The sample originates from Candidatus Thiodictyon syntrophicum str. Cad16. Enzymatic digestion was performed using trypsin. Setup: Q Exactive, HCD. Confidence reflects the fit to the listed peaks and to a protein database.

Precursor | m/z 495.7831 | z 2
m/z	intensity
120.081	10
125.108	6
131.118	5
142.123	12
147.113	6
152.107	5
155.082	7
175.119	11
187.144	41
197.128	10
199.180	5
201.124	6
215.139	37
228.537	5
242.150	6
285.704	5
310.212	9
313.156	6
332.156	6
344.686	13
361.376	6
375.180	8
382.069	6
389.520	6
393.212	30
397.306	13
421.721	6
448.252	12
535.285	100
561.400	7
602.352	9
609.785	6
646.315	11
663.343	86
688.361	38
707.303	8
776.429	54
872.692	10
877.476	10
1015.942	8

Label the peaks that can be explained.
175.119 [y_1]; 448.252 [y_4]; 535.285 [y_5]; 663.343 [y_6]; 776.429 [y_7]; 877.476 [y_8]; 215.139 [b_2]; 332.156 [y_3-17]; 646.315 [y_6-17]; 197.128 [b_2-18]; 310.212 [b_3-18]; 187.144 [a_2]; 242.150 [int. IQ]

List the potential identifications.
LTIQSVSSR (confidence 99%)

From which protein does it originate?
CARDB domain-containing protein (THSYN_09635, A0A2K8UGR2), residues 584 to 592.

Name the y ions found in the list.
y1, y4, y5, y6, y7 and y8.

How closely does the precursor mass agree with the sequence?
Calculated m/z 495.7826 implies an error of +1.1 ppm.

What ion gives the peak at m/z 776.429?
At m/z 776.429 the ion is y_7, which denotes the last 7 residues (IQSVSSR), charge 1+.